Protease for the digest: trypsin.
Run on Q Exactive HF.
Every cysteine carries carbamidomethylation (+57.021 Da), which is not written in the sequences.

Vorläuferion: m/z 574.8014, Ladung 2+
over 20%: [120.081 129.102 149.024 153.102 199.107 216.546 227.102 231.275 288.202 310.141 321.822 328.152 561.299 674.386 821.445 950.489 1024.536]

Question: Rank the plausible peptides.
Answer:
- TPEFIGSEIR: firm

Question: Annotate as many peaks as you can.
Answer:
- 561.299: y5
- 199.107: b2
- 821.445: y7
- 674.386: y6
- 227.102: int. PE
- 950.489: y8
- 288.202: y2
- 328.152: b3
- 310.141: b3-H2O
- 120.081: immonium F

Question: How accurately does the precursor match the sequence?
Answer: The computed m/z is 574.8009; the error is therefore +0.8 ppm.

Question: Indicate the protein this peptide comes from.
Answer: mitochondrial processing peptidase (AfA33H4.125c, Q6MY69), residues 280 to 289; the same sequence is also encoded elsewhere (other genes: 1).

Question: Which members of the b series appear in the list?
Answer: b2 and b3.

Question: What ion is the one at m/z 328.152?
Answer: At m/z 328.152: b3, corresponding to the first 3 residues (TPE), charge 1+.